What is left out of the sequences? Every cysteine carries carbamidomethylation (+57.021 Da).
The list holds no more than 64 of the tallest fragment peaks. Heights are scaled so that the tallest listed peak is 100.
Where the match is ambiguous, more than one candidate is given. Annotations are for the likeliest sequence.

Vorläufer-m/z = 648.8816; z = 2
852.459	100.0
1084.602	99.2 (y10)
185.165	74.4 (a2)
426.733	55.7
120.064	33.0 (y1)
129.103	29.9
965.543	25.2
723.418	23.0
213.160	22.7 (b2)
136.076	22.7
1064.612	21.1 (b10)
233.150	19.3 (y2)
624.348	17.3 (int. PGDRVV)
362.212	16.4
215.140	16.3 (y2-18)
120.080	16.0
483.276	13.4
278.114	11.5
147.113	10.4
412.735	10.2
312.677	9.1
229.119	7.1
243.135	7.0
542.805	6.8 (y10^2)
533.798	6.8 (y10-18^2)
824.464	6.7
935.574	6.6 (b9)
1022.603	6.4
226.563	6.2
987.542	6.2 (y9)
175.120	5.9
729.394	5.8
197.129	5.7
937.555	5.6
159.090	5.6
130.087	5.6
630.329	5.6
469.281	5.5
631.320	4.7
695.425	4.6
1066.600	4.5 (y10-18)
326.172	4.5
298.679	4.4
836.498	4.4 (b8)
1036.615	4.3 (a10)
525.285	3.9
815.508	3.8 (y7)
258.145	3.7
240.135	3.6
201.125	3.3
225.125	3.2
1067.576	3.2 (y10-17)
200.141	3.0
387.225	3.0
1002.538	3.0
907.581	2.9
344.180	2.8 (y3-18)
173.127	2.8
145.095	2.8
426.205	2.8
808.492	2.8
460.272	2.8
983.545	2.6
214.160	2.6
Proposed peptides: {"LVPGDRVVVELT": 0.99}
PTMs: none
Molecular formula: C58H101N15O18
Precursor mass error: +2.9 ppm
Matched intensity: 42%
Backbone bonds with an ion: 7 of 11
Organism: Fervidobacterium pennivorans
Observed mass: 1295.749 Da
Specificity: one end was not made by the enzyme
Residues whose order the peaks leave open: L1-V2, G4-D5, R6-V8

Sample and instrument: Sample from Fervidobacterium pennivorans DSM 9078. Conditions of this sample: strain: DSM 9078; genome: CP003260. The enzyme used for digestion was trypsin. The data come from Orbitrap Exploris 480.